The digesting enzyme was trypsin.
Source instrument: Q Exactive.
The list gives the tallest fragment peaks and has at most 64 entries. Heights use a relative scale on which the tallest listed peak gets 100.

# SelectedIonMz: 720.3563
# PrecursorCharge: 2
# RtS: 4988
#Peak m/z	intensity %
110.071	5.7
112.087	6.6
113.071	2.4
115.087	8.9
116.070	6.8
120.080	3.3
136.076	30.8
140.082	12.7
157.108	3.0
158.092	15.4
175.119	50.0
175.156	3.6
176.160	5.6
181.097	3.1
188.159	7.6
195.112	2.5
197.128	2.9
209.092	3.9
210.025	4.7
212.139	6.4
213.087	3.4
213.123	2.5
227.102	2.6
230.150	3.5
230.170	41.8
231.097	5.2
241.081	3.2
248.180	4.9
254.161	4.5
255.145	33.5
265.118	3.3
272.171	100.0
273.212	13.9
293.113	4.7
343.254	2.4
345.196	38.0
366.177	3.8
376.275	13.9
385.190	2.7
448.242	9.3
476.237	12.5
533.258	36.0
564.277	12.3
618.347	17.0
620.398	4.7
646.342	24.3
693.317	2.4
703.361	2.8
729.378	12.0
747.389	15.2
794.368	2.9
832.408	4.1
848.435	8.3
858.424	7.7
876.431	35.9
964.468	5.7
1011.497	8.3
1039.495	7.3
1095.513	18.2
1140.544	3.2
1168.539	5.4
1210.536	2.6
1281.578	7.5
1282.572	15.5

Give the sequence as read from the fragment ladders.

For the precursor at m/z 720.3563 in charge state 2+, the neutral mass is 1438.698 Da.

We read the y series from the C-terminus, starting from water plus a proton (19.018):
y1 175.119: +156.101 = R
y2 272.171: +97.052 = P
y4 564.277: +292.106 = a gap that could be E + Y
y5 693.317: +129.040 = E
y6 794.368: +101.051 = T
y8 964.468: +170.100 = a gap that could be A + V, or G + L/I
y9 1095.513: +131.045 = M
Mass difference, last y ion to MH+: 344.19 = D with the terminal +229.16

b-ion series, N-terminus onward, starting at 1.007 (a proton):
b1 345.196: +344.189 = D with the terminal +229.16
b2 476.237: +131.041 = M
b3 533.258: +57.021 = G
b4 646.342: +113.084 = L/I
b5 747.389: +101.047 = T
b6 876.431: +129.042 = E
b7 1039.495: +163.064 = Y
b8 1168.539: +129.044 = E
Last b ion to MH+ minus water: 253.16 = a gap that could be P + R

Peptide: [TMT6plex]-DMGITEYEPR | calculated mass: 1438.697 Da. Telling L from I takes more than these masses.

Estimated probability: 99%
Peak labels: {"175.119": "y1", "272.171": "y2", "564.277": "y4", "693.317": "y5", "794.368": "y6", "964.468": "y8", "1095.513": "y9", "345.196": "b1", "476.237": "b2", "533.258": "b3", "646.342": "b4", "747.389": "b5", "876.431": "b6", "1039.495": "b7", "1168.539": "b8", "157.108": "y1-H2O", "158.092": "y1-NH3", "254.161": "y2-H2O", "255.145": "y2-NH3", "729.378": "b5-H2O", "858.424": "b6-H2O", "448.242": "a2", "618.347": "a4", "848.435": "a6", "1011.497": "a7", "1140.544": "a8", "209.092": "int(EP-H2O)", "213.087": "int(TE-H2O)", "227.102": "int(EP)", "231.097": "int(TE)", "265.118": "int(EY-CO)", "293.113": "int(EY)", "112.087": "imm R-NH3", "136.076": "imm Y", "230.170": "intact tag"}